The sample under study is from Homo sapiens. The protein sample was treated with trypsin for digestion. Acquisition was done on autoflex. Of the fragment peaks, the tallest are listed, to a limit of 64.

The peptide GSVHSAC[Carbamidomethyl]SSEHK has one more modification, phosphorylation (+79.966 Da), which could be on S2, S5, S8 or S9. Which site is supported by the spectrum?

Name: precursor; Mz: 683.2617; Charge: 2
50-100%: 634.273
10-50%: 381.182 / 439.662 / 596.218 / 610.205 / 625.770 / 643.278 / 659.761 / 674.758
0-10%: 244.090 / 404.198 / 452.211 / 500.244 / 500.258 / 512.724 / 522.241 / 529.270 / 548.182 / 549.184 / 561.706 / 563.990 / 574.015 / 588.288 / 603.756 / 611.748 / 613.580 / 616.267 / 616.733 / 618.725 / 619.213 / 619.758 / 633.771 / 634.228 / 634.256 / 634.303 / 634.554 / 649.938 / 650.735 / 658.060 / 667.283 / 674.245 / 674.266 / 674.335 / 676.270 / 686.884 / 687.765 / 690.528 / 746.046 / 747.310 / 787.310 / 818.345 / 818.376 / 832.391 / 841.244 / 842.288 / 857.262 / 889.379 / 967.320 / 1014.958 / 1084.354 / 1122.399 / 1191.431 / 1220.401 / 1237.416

Localized to S5: GSVHS[Phospho]AC[Carbamidomethyl]SSEHK. Ion evidence (b4 at 381.182, y9 2+ at 561.706 and y9 at 1122.399) fits S5, not S2. A fit to b5 at 548.182, b6 at 619.213 and y7 at 818.345 is obtained with S5 and not with S8. Modification at S5 explains b5 at 548.182, b6 at 619.213 and y7 at 818.345; modification at S9 does not.

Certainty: very high
What each peak is: {"parent-H3PO4 2+": 634.273, "parent-NH3 2+": 674.758, "b11 2+": 610.205, "b4": 381.182, "parent-H2O 2+": 674.266, "y8-H2O": 967.320, "y7": 818.345, "y9-H3PO4 2+": 512.724, "b6": 619.213, "y9 2+": 561.706, "b5": 548.182, "y6": 747.310, "y9": 1122.399, "y4": 500.244}